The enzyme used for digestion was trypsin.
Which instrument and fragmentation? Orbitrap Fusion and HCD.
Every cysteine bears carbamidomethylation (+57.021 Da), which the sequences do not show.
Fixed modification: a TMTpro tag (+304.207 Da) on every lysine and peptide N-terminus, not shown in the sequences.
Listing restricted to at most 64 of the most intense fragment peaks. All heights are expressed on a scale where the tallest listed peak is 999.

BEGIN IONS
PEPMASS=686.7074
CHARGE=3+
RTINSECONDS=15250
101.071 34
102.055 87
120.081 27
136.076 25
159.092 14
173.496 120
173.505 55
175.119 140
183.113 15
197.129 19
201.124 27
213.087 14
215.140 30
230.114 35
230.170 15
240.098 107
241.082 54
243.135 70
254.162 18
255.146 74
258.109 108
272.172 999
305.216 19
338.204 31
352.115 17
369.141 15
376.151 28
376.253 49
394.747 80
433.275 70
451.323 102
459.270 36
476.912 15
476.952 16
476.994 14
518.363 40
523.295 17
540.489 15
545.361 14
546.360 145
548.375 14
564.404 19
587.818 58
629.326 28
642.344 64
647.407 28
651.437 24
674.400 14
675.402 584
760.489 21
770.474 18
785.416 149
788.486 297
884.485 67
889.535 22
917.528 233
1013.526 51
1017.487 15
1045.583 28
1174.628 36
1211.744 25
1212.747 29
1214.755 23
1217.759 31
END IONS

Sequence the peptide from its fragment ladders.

Precursor: m/z 686.7074; charge: 3+; neutral mass: 2057.100 Da.

The y-ion series, read from the C-terminus, with a start of 19.018 (water plus a proton):
y1 175.119: +156.101 = R
y2 272.172: +97.053 = P
y? 629.326: +357.154 = an open gap
y? 785.416: +156.090 = perhaps R, or G + V (order unknown)
y? 884.485: +99.069 = V
y? 1013.526: +129.041 = E
Delta mass, final y ion to intact peptide (MH+): 1044.58 = an open gap

b series from the N-terminal end, starting value H+ (1.007):
b1 376.253: +375.246 = A with the terminal +304.21
b2 433.275: +57.022 = G
b3 546.360: +113.085 = L/I
b4 675.402: +129.042 = E
b5 788.486: +113.084 = L/I
b6 917.528: +129.042 = E
b7 1045.583: +128.055 = Q
b8 1174.628: +129.045 = E

These steps get as far as AGLELEQEV[156.090][357.154]PR, leaving the gaps open. Leu and Ile weigh the same, so both are written L.

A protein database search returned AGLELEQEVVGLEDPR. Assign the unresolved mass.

VG weighs 156.090, for the gap of 156.090.
LED weighs 357.154, for the gap of 357.154.
Whole peptide: calculated 2057.097 Da, measured 2057.100.

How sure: 99%
Fragment annotation: 175.119 y1; 272.172 y2; 629.326 y5; 785.416 y7; 884.485 y8; 1013.526 y9; 376.253 b1; 433.275 b2; 546.360 b3; 675.402 b4; 788.486 b5; 917.528 b6; 1045.583 b7; 1174.628 b8; 254.162 y2-H2O; 255.146 y2-NH3; 770.474 b5-H2O; 518.363 a3; 647.407 a4; 760.489 a5; 889.535 a6; 213.087 int DP; 215.140 int LE-CO; 230.114 int EQ-CO; 240.098 int EQ-H2O; 243.135 int LE; 258.109 int EQ; 101.071 imm(Q); 102.055 imm(E); 305.216 intact tag